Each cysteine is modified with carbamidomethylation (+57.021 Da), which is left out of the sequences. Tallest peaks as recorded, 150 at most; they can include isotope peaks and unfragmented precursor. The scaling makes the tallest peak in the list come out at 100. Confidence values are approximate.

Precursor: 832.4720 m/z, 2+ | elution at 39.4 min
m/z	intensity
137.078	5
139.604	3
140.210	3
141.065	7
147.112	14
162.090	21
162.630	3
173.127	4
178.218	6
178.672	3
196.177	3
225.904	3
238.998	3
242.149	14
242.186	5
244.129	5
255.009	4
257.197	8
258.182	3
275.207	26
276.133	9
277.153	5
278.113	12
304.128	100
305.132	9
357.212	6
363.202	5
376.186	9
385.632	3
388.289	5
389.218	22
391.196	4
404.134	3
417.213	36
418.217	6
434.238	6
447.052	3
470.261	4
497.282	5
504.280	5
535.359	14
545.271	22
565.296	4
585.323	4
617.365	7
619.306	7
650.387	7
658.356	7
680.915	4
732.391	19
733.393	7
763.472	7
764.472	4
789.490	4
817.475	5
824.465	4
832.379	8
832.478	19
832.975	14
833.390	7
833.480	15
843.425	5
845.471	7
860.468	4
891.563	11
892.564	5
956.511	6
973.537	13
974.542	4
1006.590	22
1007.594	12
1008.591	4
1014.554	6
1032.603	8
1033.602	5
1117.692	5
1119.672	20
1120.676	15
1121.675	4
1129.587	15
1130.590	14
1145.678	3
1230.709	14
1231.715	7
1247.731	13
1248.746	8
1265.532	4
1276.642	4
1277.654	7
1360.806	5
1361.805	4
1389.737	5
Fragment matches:
mz,ion
147.11,y1
275.21,y2
388.29,y3
535.36,y4
650.39,y5
763.47,y6
891.56,y7
1006.59,y8
1119.67,y9
1247.73,y10
1360.81,y11
680.92,y11^2
141.07,b2
304.13,b3
417.21,b4
545.27,b5
658.36,b6
1014.55,b9
1129.59,b10
565.30,b10^2
1276.64,b11
1389.74,b12
257.20,y2-H2O
258.18,y2-NH3
1230.71,y10-NH3
276.13,a3
389.22,a4
242.15,int(LQ)
242.19,int(KL)
244.13,int(DK)
277.15,int(YL)
357.21,int(IDK)
376.19,int(LDF)
470.26,int(LQID)
504.28,int(KLDF)
305.13,b3 M+1
418.22,b4 M+1
764.47,y6 M+1
892.56,y7 M+1
1007.59,y8 M+1
1008.59,y8 M+2
1120.68,y9 M+1
1121.68,y9 M+2
1130.59,b10 M+1
1231.72,y10-NH3 M+1
1361.81,y11 M+1
Matches:
- [Delta:H(2)C(2)]-GGYLQIDKLDFIKK - 0.90
Modified residues: an acetaldehyde adduct on the N-terminus; Error: -3.0 ppm; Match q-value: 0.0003; Organism: Flavobacterium johnsoniae; Observed mass: 1662.929 Da; Order not fixed by the main ion series: G1-G2

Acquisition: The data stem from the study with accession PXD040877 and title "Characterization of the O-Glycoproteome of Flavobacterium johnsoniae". Taxonomy: Flavobacterium johnsoniae UW101. Sample details: strain: UW101; extract: SDS-PAGE gel bands, trypsin digest. Protease for the digest: trypsin. Data acquired on Orbitrap Fusion Lumos.